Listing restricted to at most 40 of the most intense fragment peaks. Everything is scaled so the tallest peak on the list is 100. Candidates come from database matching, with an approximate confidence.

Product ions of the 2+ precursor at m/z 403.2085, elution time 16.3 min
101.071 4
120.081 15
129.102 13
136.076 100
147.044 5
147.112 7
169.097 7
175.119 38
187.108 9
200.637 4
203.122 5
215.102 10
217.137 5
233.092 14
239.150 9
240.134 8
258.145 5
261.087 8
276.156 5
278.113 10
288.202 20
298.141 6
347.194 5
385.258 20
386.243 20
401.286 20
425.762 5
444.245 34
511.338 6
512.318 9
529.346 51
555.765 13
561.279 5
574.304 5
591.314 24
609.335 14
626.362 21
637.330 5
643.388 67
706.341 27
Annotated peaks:
- y_1, 147.112
- y_2, 276.156
- y_3, 347.194
- y_4, 444.245
- y_5, 591.314
- y_6, 706.341
- b_2, 215.102
- y_1-H2O, 129.102
- y_2-H2O, 258.145
- a_2, 187.108
- int. PAE, 298.141
- imm F, 120.081
Candidates, best first:
  VDFPAEK (near certain)
PTMs: none | Elemental formula: C37H56N8O12 | Monoisotopic mass: 804.4018 Da | Precursor mass error: +0.8 ppm | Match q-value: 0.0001 | Protein: RNA methyltransferase, TrmA family (Amuc_0850, B2UQE8) | Position in protein: 324-330 | Species: Akkermansia muciniphila | Precursor neutral mass: 804.402 Da

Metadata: The origin of the sample is Akkermansia muciniphila ATCC BAA-835. Protease: trypsin. These are HCD spectra acquired on Orbitrap Exploris 480.